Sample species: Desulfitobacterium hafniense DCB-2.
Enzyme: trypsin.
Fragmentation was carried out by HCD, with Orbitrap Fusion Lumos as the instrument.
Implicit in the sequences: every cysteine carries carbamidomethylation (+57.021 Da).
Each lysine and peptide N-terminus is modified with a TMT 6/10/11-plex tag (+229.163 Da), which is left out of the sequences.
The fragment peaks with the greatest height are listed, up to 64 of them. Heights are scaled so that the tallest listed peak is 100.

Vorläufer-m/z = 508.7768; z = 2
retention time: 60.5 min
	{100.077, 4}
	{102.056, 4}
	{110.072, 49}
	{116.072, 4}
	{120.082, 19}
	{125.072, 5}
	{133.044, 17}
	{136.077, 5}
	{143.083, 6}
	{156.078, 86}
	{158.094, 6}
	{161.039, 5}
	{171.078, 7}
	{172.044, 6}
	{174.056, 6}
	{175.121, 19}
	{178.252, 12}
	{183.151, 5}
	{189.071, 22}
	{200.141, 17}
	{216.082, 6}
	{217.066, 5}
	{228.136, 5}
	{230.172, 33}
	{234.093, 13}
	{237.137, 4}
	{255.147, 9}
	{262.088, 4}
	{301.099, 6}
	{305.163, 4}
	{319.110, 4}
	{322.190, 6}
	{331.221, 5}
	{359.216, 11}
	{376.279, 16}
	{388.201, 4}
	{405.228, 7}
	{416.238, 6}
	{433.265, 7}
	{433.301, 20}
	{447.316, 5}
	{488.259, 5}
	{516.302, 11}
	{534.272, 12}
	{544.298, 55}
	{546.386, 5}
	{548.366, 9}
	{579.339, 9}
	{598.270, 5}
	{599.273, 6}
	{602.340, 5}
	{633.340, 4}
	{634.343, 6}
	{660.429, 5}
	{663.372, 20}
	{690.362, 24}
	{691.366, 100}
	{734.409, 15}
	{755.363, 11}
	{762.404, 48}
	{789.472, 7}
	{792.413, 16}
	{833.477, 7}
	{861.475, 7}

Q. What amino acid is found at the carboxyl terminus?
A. Histidine, i.e. H.

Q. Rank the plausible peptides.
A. EGQFAVH
Estimated probability: 0.95

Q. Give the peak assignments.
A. {"imm. E": 102.056, "imm. H": 110.072, "imm. F": 120.082, "y1": 156.078, "cleaved tag": 230.172, "y2-18": 237.137, "y2": 255.147, "a1": 331.221, "b1": 359.216, "b2": 416.238, "a3": 516.302, "b3": 544.298, "a4": 663.372, "b4": 691.366, "a5": 734.409, "b5": 762.404, "a6": 833.477, "b6": 861.475}

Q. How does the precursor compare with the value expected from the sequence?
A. A theoretical m/z of 508.7718 puts the error at +9.9 ppm.

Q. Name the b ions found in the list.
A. b1, b2, b3, b4, b5 and b6.

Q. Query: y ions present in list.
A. y1 and y2.